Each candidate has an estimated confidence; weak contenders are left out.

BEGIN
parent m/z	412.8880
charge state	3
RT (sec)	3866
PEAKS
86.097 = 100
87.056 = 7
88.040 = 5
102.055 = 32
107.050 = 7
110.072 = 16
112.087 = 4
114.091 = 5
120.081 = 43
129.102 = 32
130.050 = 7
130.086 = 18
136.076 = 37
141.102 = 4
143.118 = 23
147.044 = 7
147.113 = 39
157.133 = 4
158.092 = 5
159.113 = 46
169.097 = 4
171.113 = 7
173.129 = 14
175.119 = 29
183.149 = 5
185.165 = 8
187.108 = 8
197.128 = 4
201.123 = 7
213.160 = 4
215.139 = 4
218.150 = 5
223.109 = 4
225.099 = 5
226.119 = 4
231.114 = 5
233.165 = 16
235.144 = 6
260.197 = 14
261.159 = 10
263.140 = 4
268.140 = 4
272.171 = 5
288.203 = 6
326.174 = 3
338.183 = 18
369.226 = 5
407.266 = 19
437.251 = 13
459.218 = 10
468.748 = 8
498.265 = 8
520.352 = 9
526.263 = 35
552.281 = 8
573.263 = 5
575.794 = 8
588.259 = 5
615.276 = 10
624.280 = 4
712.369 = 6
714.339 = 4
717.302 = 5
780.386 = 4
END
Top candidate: KNTDEEIFIK
Confidence in the match: near certain
Modifications: none
Error: +1.9 ppm
Share of listed intensity explained: 42%
Bond coverage: 6 of 9
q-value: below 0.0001
Observed mass: 1235.642 Da
Peak labels:
imm L/I	86.097
imm N	87.056
imm D	88.040
imm E	102.055
imm F	120.081
y1-H2O+	129.102
y1-NH3+	130.086
y1+	147.113
b2-NH3+	226.119
y2+	260.197
y3+	407.266
b4+	459.218
y4+	520.352
b5+	588.259
b6+	717.302

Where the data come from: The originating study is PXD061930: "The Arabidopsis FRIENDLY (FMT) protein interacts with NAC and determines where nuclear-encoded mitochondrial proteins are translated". The sample was taken from Arabidopsis thaliana. Recorded for this sample: material: seedlings; time: 8 days growth, 6 h biotin labelling; medium: liquid medium; extract: streptavidin-purified biotinylated proteins, on-bead trypsin digest. Digested with trypsin. Recorded on Q Exactive Plus.